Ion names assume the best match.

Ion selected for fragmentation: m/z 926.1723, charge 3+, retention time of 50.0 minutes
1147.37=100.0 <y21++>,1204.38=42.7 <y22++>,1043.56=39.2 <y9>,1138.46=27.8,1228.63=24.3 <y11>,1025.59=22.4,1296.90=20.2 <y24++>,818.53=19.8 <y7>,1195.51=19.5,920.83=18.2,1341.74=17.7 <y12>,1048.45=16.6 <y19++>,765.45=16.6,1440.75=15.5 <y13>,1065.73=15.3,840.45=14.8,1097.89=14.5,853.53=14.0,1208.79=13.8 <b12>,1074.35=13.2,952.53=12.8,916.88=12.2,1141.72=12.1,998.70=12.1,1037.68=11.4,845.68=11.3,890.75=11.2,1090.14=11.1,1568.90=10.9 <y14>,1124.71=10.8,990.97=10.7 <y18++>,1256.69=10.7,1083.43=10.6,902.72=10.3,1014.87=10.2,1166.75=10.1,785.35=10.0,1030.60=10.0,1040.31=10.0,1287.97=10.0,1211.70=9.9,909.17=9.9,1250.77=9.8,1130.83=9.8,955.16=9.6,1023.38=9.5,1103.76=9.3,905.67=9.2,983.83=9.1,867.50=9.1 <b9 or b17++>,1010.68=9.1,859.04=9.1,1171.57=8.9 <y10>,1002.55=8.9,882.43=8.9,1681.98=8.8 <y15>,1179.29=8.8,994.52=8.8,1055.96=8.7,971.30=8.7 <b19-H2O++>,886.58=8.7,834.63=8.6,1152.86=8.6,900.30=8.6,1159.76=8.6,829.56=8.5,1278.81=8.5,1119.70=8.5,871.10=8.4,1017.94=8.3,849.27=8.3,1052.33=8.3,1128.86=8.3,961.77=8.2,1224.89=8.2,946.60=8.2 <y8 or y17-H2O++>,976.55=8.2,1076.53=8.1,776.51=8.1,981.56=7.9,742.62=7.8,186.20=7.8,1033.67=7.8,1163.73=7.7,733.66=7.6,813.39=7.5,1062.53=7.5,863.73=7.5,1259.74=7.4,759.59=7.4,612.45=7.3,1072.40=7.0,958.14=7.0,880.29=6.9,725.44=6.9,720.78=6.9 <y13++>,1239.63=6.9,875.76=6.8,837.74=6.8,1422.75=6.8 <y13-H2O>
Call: ALGQNPTNAEVLKVLGKPKPEEMNAK
Confidence in the match: 0.99
Modifications: none
Elemental formula: C121H206N34O38S
Calculated mass: 2775.4953 Da
Matched intensity: 32%
Backbone bonds with an ion: 13 of 25
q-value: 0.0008
Protein's organism: Pogona vitticeps
Neutral mass: 2775.495 Da
Residues the ladder does not order: A1-L2, G3-Q4, P6-T7, A9-V11, P18-K19, P20-K26

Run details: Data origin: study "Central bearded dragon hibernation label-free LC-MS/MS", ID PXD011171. Derived from Pogona vitticeps. Proteins were subjected to digestion with trypsin. Measured on Orbitrap Fusion Lumos. Fragment m/z values are accurate only to about 0.5.